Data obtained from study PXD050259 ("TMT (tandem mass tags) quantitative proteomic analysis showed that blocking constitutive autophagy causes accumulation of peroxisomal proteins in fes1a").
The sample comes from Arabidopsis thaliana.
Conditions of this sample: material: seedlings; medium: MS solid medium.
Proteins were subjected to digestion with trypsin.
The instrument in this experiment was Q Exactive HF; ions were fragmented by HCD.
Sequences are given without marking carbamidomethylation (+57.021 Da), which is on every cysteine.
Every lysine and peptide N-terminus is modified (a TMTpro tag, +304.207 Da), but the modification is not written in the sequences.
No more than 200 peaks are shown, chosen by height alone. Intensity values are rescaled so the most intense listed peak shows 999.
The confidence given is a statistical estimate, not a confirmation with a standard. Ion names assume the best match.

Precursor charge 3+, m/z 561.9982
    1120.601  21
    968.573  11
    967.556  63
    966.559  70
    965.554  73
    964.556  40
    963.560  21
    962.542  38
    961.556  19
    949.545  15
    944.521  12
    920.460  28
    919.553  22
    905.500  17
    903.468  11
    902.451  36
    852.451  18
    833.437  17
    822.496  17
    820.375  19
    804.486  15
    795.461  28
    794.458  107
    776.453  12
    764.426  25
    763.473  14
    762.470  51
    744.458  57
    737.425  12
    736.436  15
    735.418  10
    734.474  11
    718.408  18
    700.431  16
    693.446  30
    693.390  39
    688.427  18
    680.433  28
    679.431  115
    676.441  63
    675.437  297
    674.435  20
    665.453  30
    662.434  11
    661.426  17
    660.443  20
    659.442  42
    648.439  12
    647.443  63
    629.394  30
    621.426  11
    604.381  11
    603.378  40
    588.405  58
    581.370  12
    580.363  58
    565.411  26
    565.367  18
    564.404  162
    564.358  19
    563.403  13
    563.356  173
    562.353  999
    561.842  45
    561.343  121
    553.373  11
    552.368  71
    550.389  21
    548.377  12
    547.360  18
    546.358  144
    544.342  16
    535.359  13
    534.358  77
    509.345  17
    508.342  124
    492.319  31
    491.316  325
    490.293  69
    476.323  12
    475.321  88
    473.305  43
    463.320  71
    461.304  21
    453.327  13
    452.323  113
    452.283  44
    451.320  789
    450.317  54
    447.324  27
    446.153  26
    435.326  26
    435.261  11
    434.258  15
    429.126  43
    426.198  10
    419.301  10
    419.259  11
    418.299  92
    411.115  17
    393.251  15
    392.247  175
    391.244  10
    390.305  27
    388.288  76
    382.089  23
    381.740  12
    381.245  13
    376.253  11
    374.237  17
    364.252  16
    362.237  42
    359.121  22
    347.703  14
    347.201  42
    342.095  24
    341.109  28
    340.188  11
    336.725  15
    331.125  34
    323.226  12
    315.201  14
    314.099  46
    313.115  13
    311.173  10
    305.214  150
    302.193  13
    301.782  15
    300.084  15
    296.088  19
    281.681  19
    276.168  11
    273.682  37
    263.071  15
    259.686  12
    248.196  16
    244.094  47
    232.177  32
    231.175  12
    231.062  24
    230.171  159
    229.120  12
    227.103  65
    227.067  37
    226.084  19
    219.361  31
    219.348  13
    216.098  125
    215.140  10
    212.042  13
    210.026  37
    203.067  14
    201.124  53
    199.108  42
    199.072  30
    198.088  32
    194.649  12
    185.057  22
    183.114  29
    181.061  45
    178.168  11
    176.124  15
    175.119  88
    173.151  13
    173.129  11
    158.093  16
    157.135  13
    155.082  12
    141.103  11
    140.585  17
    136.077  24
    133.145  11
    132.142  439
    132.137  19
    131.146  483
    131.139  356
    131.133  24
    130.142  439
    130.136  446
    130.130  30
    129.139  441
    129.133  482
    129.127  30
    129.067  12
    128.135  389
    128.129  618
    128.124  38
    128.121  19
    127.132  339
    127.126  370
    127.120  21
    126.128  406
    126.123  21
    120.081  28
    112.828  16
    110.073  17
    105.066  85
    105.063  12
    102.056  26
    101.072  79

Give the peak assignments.
y1 at 451.320; y2 at 552.368; y3 at 665.453; b1 at 362.237; b2 at 419.259; b3 at 490.293; b4 at 603.378; b5 at 718.408; b6 at 833.437; b7 at 920.460; y2-H2O at 534.358; y3-H2O at 647.443; y6-NH3 at 949.545; b7-H2O at 902.451; intact tag at 305.214; reporter ion at 126.123; reporter ion at 126.128; reporter ion at 127.120; reporter ion at 127.126; reporter ion at 127.132; reporter ion at 128.124; reporter ion at 128.129; reporter ion at 128.135; reporter ion at 129.127; reporter ion at 129.133; reporter ion at 129.139; reporter ion at 130.130; reporter ion at 130.136; reporter ion at 130.142; reporter ion at 131.133; reporter ion at 131.139; reporter ion at 131.146; reporter ion at 132.137; reporter ion at 132.142; reporter ion at 133.145; y1 iso1 at 452.323; y1 iso2 at 453.327; y2-H2O iso1 at 535.359; y2 iso1 at 553.373; b4 iso1 at 604.381

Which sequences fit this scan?
GGAIDDSVITK
Reliability: 99%

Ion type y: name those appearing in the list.
y1, y2 and y3.